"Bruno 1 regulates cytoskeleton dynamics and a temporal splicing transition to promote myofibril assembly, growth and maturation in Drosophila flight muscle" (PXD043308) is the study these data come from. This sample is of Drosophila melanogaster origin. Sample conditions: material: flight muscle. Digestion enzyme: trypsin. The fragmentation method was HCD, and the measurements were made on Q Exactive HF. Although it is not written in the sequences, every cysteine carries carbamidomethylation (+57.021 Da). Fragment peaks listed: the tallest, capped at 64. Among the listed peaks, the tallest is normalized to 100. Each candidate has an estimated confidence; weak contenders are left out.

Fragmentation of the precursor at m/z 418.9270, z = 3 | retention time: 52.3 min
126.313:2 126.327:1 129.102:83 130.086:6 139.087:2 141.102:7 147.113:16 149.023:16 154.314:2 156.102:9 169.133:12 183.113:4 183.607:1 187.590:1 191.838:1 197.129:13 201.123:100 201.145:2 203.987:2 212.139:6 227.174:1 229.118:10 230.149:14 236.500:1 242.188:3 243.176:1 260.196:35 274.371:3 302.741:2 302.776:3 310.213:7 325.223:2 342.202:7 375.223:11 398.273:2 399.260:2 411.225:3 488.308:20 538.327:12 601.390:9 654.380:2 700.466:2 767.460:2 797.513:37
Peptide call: DITKPVIIDLK - 99%
Formula: C58H103N13O17; Mass error: -0.3 ppm; Share of listed intensity explained: 86%; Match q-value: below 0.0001; Precursor neutral mass: 1253.759 Da; Residues whose order the peaks leave open: D1-I2, T3-K4
Marked peaks:
129.102	y1-H2O
130.086	y1-NH3
147.113	y1
169.133	internal PV-CO
197.129	internal PV
201.123	a2
212.139	internal TK-H2O
227.174	internal II
229.118	b2
230.149	internal TK
242.188	y2-H2O
260.196	y2
310.213	internal PVI
325.223	internal KPV
342.202	internal IID
375.223	y3
399.260	y7^2
488.308	y4
538.327	internal PVIID
601.390	y5
654.380	b6
700.466	y6
767.460	b7
797.513	y7